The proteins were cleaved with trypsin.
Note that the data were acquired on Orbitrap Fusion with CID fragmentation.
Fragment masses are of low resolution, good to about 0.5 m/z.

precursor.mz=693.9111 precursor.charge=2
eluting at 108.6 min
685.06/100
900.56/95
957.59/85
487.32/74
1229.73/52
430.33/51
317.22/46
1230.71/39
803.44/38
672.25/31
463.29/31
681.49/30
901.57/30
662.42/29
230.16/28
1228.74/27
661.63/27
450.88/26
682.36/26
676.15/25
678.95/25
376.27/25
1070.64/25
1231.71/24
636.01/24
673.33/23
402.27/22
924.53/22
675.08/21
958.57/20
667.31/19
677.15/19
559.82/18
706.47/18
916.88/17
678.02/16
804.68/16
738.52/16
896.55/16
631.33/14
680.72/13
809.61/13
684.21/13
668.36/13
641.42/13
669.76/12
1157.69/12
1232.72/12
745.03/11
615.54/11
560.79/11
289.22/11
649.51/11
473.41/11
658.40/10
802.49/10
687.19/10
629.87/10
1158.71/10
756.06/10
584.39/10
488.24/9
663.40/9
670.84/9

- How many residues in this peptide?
  Residues: 9.

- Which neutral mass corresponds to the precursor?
  1385.808 Da, from (m/z − 1.00728) × 2.

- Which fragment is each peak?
  376.27 -> y1, 463.29 -> y2, 649.51 -> y3, 706.47 -> y4, 803.44 -> y5, 900.56 -> y6, 450.88 -> y6²⁺, 957.59 -> y7, 1070.64 -> y8, 317.22 -> b1, 430.33 -> b2, 487.32 -> b3, 584.39 -> b4, 681.49 -> b5, 738.52 -> b6, 924.53 -> b7, 289.22 -> a1, 402.27 -> a2, 896.55 -> a7, 685.06 -> parent-H2O²⁺, 488.24 -> b3 M+1, 901.57 -> y6 M+1, 958.57 -> y7 M+1

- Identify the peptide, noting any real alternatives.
  [TMT6plex]-SLGPPGWSK[TMT6plex], 0.99

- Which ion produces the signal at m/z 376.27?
  m/z 376.27 corresponds to y1, i.e. the last residue (K), charge 1+.

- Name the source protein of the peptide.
  E3 ubiquitin-protein ligase RNF217 (RNF217, Q8TC41), residues 72 to 80.

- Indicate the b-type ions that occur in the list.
  b1, b2, b3, b4, b5, b6 and b7.